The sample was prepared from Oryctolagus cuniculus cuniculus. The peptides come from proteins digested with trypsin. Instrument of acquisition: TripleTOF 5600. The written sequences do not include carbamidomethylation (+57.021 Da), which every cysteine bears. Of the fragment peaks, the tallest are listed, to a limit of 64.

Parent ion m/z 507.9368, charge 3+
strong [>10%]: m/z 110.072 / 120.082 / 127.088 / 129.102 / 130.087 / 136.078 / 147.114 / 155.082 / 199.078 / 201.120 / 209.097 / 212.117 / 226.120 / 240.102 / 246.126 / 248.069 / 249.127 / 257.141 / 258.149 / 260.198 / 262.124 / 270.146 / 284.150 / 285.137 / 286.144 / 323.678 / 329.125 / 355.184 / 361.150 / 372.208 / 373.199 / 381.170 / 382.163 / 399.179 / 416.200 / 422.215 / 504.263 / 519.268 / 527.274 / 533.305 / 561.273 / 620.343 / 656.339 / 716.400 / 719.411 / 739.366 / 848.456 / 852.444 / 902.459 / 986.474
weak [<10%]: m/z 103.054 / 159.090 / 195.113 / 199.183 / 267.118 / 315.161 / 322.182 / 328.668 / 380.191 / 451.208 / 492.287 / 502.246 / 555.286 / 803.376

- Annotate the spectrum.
  147.114,y1
260.198,y2
533.305,y4
620.343,y5
719.411,y6
848.456,y7
285.137,b2
399.179,b3
527.274,b4
803.376,b6
902.459,b7
129.102,y1-H2O
130.087,y1-NH3
381.170,b3-H2O
656.339,b5-H2O
328.668,b5-H2O^2+
257.141,a2
248.069,int SC
110.072,Imm-H
120.082,Imm-F

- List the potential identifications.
  HFNKFEVSCLIK 0.99

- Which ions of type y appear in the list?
  y1, y2, y4, y5, y6 and y7.